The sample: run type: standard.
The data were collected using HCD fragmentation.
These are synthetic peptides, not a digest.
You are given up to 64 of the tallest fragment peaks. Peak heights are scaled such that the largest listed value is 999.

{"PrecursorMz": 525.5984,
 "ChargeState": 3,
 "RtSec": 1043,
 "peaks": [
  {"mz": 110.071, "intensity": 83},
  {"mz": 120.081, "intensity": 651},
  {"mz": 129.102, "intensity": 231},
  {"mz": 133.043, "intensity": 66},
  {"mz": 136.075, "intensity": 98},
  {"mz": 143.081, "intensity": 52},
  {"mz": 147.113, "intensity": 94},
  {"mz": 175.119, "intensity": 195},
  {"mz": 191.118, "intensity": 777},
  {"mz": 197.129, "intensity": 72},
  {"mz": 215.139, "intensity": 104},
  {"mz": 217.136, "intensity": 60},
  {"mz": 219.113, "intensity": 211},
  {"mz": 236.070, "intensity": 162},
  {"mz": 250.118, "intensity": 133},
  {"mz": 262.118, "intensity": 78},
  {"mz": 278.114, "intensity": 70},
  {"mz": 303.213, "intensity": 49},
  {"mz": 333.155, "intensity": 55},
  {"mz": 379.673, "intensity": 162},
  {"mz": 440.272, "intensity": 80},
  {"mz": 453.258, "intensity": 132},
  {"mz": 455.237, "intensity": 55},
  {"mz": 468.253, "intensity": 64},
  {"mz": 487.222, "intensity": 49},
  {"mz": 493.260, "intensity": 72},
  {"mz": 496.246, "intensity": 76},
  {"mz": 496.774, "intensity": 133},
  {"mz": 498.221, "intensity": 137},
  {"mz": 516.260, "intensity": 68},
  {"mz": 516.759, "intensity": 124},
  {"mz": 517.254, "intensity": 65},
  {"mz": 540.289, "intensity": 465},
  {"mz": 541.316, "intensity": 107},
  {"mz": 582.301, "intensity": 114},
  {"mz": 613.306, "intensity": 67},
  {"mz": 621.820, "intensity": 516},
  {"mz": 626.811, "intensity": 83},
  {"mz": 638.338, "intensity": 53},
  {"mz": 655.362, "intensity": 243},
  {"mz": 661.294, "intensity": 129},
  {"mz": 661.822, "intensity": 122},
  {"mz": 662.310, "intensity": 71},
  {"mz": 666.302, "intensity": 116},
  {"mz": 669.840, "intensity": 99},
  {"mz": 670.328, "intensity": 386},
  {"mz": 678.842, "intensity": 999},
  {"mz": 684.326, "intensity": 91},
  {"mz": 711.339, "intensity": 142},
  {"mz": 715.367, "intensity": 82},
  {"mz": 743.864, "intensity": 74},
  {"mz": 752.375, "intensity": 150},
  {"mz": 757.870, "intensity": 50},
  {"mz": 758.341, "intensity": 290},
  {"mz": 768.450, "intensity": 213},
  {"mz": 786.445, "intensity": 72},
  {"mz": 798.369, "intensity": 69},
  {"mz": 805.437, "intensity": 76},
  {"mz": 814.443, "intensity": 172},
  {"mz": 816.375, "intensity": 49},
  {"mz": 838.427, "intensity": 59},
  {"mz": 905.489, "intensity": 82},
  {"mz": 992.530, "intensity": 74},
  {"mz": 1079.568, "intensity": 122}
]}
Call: AFNYSSHLNTHKR
Certainty: secure, 99%
Modifications: none
Mass error: -1.0 ppm
Explained intensity: 64%
Measured neutral mass: 1573.773 Da
Peak identities: 175.119 (y1), 303.213 (y2), 440.272 (y3), 541.316 (y4), 655.362 (y5), 768.450 (y6), 453.258 (y7++), 992.530 (y8), 496.774 (y8++), 1079.568 (y9), 540.289 (y9++), 621.820 (y10++), 678.842 (y11++), 752.375 (y12++), 219.113 (b2), 333.155 (b3), 638.338 (y5-NH3), 613.306 (y10-NH3++), 669.840 (y11-H2O++), 670.328 (y11-NH3++), 743.864 (y12-NH3++), 191.118 (a2), 250.118 (internal NY-CO), 262.118 (internal FN), 278.114 (internal NY), 110.071 (H immonium), 120.081 (F immonium), 136.075 (Y immonium)